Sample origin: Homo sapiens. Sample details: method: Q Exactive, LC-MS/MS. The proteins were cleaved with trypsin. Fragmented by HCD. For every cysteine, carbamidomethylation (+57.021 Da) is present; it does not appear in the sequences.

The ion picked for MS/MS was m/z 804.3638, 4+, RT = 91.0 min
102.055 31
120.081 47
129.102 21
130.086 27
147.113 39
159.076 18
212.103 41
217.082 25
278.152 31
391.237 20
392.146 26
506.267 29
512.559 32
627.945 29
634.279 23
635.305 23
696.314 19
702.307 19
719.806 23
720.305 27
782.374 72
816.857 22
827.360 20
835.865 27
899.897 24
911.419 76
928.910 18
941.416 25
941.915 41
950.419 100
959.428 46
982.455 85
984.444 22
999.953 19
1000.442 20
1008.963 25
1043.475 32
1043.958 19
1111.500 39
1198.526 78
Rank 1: ASAPYN(+0.98)HHGSRDSGPPPSTVSEAEFEDIMK (firm)
Precursor error: -1.5 ppm
Backbone bonds with an ion: 15 of 29
Source protein: Cleavage and polyadenylation specificity factor subunit 7 (CPSF7, Q8N684)
Location: 313-342
Ion assignments:
102.055 31 imm E
120.081 47 imm F
129.102 21 y1-H2O+
130.086 27 y1-NH3+
147.113 39 y1+
159.076 18 b2+
212.103 41 b3-H2O+
217.082 25 int(SE)
278.152 31 y2+
391.237 20 y3+
392.146 26 int(FED)
506.267 29 y4+
512.559 32 b15+++
627.945 29 unassigned
634.279 23 unassigned
635.305 23 y5+
696.314 19 unassigned
702.307 19 unassigned
719.806 23 b14++
720.305 27 b14++ iso1
782.374 72 y6+
816.857 22 b16++
827.360 20 unassigned
835.865 27 unassigned
899.897 24 b18-H2O++
911.419 76 y7+
928.910 18 unassigned
941.416 25 unassigned
941.915 41 unassigned
950.419 100 b19-H2O++
959.428 46 b19++
982.455 85 y8+
984.444 22 unassigned
999.953 19 b20-H2O++
1000.442 20 b20-NH3++
1008.963 25 b20++
1043.475 32 b21-H2O++
1043.958 19 b21-NH3++
1111.500 39 y9+
1198.526 78 y10+